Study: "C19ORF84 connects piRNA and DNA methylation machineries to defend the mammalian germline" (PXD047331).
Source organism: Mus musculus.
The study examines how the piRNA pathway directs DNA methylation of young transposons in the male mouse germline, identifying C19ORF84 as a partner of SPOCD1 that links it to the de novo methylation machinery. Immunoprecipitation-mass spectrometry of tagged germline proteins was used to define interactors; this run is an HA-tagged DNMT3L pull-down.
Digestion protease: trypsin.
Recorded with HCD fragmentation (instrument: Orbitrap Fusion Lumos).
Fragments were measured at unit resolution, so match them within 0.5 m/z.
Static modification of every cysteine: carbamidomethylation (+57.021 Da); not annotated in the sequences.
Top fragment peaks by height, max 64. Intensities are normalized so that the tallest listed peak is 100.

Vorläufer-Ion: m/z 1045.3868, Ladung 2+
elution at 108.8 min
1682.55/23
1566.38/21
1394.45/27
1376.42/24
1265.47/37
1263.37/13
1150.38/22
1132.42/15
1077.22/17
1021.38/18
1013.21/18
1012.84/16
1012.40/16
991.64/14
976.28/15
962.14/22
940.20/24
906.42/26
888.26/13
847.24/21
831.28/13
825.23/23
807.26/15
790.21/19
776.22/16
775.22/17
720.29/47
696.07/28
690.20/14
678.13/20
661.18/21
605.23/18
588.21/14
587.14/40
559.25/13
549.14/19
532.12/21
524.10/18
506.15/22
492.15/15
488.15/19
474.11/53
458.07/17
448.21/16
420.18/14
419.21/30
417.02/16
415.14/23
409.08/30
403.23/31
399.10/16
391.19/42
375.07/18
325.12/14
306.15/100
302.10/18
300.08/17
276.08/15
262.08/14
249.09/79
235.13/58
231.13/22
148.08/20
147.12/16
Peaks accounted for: y1 148.08, y2 249.09, y3 409.08, y4 524.10, y6 696.07, y7 825.23, y8 940.20, b2 235.13, b3 306.15, b4 419.21, b6 605.23, b7 720.29, b9 906.42, b10 1021.38, b11 1150.38, b12 1265.47, b13 1394.45, y2-H2O 231.13, y6-H2O 678.13, y7-H2O 807.26, b5-H2O 488.15, b6-H2O 587.14, b11-H2O 1132.42, b13-H2O 1376.42, a4 391.19, b5 or y4-H2O 506.15, b6-H2O 13C 588.21
Sequences that fit: {"YAALSVDGEDEDEGDDCTE": "99%"}
Modifications: only the fixed ones
Formula: C82H120N20O42S
Error: +0.0 ppm
Backbone bonds with an ion: 14 of 18
Protein match: Eukaryotic translation initiation factor 4B (Eif4b, Q8BGD9)
Protein positions: 593-611
Protein's organism: Mus musculus
Measured neutral mass: 2088.759 Da
Residues the ladder does not order: Y1-A2, S5-V6, G8-E9, G14-D15